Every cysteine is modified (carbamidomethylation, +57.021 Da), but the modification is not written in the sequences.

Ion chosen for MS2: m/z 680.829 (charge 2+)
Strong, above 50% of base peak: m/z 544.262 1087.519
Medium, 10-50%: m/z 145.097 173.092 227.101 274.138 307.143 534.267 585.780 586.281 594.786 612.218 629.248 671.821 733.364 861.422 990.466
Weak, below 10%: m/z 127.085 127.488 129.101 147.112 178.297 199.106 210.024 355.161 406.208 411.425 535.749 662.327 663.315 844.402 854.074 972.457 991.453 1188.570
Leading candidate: TATPEQAQQVCK (prob. 99%)
Elemental formula: C55H93N17O21S
Calculated monoisotopic mass: 1359.6453 Da
Intensity explained: 89%
Cleavages seen: 10 of 11
Peak assignments: y9 = 1087.519 | y9²⁺ = 544.262 | b2 = 173.092 | y10²⁺ = 594.786 | y7 = 861.422 | y2 = 307.143 | y6 = 733.364 | a2 = 145.097 | y8 = 990.466 | y10-H2O²⁺ iso1 = 586.281 | b3 = 274.138 | int(PE) = 227.101 | y10-H2O²⁺ = 585.780 | precursor-H2O²⁺ = 671.821 | y4 = 534.267 | int(PEQ) = 355.161 | y10 = 1188.570 | y9-NH3²⁺ = 535.749 | y5 = 662.327 | y1 = 147.112 | y7-NH3 = 844.402 | y3 = 406.208 | y8-H2O = 972.457 | int(TP) = 199.106 | y1-H2O = 129.101

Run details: The protease used was trypsin. For these measurements the instrument was LTQ Orbitrap Elite and fragmentation was done by HCD.